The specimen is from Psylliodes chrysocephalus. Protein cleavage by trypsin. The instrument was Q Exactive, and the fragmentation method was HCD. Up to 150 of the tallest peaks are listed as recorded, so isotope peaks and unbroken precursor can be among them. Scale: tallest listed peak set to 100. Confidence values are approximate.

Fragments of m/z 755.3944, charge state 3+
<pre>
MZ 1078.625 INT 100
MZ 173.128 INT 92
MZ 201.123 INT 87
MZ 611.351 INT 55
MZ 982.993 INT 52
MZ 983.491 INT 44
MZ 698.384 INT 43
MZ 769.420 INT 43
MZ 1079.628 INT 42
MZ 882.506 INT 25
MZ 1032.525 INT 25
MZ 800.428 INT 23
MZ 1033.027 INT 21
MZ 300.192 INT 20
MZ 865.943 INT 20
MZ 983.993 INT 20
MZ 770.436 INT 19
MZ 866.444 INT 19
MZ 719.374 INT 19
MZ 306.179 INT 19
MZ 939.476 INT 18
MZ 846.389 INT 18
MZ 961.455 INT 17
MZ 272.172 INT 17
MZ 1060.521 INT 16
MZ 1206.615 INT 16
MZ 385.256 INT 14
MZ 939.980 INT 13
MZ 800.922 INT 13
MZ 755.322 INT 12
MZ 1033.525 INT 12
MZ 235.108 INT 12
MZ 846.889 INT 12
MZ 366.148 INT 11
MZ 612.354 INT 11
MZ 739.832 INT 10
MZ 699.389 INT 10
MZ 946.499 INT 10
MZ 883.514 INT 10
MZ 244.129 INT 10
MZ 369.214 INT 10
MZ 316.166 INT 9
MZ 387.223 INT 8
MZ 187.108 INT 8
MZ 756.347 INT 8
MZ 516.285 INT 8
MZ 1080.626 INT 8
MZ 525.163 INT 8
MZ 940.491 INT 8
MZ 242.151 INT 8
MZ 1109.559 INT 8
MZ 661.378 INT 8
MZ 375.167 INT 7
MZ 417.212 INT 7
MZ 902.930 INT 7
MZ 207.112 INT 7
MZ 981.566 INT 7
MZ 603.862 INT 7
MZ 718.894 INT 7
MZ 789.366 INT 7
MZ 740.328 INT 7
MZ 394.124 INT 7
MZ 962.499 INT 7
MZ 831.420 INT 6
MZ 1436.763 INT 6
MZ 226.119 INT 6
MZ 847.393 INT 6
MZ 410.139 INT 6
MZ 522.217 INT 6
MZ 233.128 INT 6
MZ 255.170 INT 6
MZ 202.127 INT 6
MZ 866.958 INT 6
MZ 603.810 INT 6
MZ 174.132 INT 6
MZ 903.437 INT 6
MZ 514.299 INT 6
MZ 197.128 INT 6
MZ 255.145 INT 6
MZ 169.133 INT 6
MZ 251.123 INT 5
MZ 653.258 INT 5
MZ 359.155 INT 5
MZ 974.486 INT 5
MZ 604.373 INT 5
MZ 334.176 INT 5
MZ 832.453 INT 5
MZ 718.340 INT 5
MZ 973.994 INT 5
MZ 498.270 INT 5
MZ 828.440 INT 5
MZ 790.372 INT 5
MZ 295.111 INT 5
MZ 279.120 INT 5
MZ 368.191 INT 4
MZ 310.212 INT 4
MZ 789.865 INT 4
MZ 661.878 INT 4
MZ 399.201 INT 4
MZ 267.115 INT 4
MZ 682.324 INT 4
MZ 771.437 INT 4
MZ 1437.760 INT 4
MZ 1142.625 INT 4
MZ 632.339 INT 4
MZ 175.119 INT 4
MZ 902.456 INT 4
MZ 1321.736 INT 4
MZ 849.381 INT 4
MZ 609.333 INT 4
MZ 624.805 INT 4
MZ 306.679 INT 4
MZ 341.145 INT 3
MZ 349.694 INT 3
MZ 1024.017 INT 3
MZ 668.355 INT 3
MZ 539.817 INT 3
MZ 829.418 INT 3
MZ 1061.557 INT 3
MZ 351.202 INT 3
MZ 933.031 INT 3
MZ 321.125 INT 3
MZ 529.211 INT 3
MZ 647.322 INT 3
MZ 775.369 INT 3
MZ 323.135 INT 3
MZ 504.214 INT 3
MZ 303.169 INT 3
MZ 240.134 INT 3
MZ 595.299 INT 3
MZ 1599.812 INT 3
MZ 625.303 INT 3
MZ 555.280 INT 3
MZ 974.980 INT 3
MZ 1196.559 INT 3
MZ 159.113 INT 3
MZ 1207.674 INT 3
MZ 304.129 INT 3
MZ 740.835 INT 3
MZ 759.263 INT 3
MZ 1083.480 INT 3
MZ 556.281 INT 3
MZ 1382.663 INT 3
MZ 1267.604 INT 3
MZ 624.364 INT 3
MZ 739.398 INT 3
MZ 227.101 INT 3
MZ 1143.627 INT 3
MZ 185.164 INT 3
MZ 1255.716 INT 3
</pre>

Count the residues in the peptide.
Its length is 20 residues.

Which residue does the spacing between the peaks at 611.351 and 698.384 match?
Delta = 87.033; match: serine (S) (residue mass 87.032).

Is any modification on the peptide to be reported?
No, there is none to report.

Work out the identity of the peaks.
175.119 y1 +R, 272.172 y2 +P, 385.256 y3 +I, 514.299 y4 +E, 611.351 y5 +P, 306.179 y5(2+), 698.384 y6 +S, 349.694 y6(2+), 769.420 y7 +A, 882.506 y8 +L, 981.566 y9 +V, 1078.625 y10 +P, 539.817 y10(2+), 603.862 y11(2+) +K, 1321.736 y12 +D, 661.378 y12(2+), 1436.763 y13 +D, 718.894 y13(2+), 800.428 y14(2+) +Y, 865.943 y15(2+) +M, 939.476 y16(2+) +F, 982.993 y17(2+) +S, 1032.525 y18(2+) +V, 201.123 b2 +SL, 300.192 b3 +V, 387.223 b4 +S, 1382.663 b12, 255.145 y2-17, 973.994 y17-18(2+), 1024.017 y18-17(2+), 369.214 b4-18, 516.285 b5-18, 647.322 b6-18, 173.128 a2, 159.113 int(VS-28), 169.133 int(PV-28), 187.108 int(VS), 197.128 int(PV), 207.112 int(SF-28), 227.101 int(PE), 235.108 int(SF), 244.129 int(DK), 267.115 int(MY-28), 295.111 int(MY), 310.212 int(PVL), 316.166 int(VSF-18), 334.176 int(VSF), 359.155 int(DDK), 366.148 int(SFM), 394.124 int(YDD), 410.139 int(MYD), 522.217 int(YDDK), 525.163 int(MYDD), 529.211 int(SFMY), 174.132 a2 iso1, 202.127 b2 iso1, 306.679 y5(2+) iso1, 612.354 y5 iso1, 661.878 y12(2+) iso1, 699.389 y6 iso1, 800.922 y14(2+) iso1, 866.444 y15(2+) iso1, 883.514 y8 iso1, 939.980 y16(2+) iso1, 983.491 y17(2+) iso1, 983.993 y17(2+) iso2, 1033.027 y18(2+) iso1, 1033.525 y18(2+) iso2, 1079.628 y10 iso1, 1080.626 y10 iso2, 1437.760 y13 iso1

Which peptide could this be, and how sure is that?
SLVSFMYDDKPVLASPEIPR, probability 99%

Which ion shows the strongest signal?
mz=1078.625; ion=y10; description=the last 10 residues (PVLASPEIPR), charge 1+